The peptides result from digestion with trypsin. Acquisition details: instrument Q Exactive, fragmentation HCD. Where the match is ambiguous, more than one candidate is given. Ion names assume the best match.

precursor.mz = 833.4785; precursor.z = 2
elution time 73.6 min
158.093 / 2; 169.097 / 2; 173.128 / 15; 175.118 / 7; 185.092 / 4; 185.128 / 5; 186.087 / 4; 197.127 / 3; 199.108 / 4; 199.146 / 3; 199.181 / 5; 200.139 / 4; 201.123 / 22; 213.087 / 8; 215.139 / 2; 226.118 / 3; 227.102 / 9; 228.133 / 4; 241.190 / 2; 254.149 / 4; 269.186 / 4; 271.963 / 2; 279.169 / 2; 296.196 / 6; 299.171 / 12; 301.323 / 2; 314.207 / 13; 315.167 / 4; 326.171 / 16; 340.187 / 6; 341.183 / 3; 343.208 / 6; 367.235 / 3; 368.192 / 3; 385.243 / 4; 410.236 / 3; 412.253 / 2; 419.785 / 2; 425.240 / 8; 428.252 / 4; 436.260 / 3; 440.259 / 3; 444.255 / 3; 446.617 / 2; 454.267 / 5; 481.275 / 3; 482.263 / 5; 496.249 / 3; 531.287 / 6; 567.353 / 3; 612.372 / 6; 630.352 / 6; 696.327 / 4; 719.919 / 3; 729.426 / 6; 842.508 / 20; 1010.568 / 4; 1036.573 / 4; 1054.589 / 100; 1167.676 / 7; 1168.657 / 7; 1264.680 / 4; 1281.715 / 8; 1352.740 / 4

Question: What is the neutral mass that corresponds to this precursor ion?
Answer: From (m/z − 1.00728) × 2 we get 1664.942 Da.

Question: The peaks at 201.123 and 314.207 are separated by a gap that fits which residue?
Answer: Measured gap 113.084 versus residue mass 113.084: a match to leucine or isoleucine (L/I).

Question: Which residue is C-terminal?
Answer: R = arginine.

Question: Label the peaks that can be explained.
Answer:
m/z 158.093: y1-NH3
m/z 169.097: int(PA)
m/z 173.128: a2
m/z 175.118: y1
m/z 185.092: int(PD-CO)
m/z 185.128: int(LA)
m/z 186.087: int(AN)
m/z 199.108: int(TP)
m/z 199.146: int(VV)
m/z 200.139: int(NI-CO)
m/z 201.123: b2
m/z 213.087: int(PD)
m/z 228.133: int(NI)
m/z 296.196: b3-H2O
m/z 299.171: int(LAN)
m/z 314.207: b3
m/z 326.171: int(IPD)
m/z 343.208: y3
m/z 367.235: b4-H2O
m/z 385.243: b4
m/z 412.253: int(LLAN)
m/z 425.240: int(PDIV)
m/z 444.255: y4
m/z 481.275: b5-H2O
m/z 482.263: b5-NH3
m/z 531.287: y5
m/z 612.372: b6
m/z 630.352: y6
m/z 729.426: y7
m/z 842.508: y8
m/z 1036.573: y10-H2O
m/z 1054.589: y10
m/z 1167.676: y11
m/z 1264.680: y12-NH3
m/z 1281.715: y12
m/z 1352.740: y13

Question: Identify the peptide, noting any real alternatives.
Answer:
1. SLLANIPDIVVSTPAR, very high, 99%

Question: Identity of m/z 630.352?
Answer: Peak m/z 630.352 -> y6: the last 6 residues (VSTPAR), charge 1+.